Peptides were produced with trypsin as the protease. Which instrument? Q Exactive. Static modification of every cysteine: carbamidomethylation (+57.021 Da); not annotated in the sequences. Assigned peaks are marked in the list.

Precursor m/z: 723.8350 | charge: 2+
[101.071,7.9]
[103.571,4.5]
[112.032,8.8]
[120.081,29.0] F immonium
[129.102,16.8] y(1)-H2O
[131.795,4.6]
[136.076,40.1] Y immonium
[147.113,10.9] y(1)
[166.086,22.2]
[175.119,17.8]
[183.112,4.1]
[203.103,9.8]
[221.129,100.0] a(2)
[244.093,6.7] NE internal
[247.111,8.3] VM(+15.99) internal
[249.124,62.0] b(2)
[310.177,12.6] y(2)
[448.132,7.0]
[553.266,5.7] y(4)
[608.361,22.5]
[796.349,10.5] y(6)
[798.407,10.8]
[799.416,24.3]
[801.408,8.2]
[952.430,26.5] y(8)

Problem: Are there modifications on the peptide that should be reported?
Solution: Yes. To report: oxidation on M4.

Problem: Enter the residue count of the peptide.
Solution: A total of 12 residues.

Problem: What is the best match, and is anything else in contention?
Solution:
  TFVM(+15.99)GVNENEYK, 0.99

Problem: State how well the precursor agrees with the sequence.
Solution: Error +4.0 ppm vs. calculated m/z 723.8321.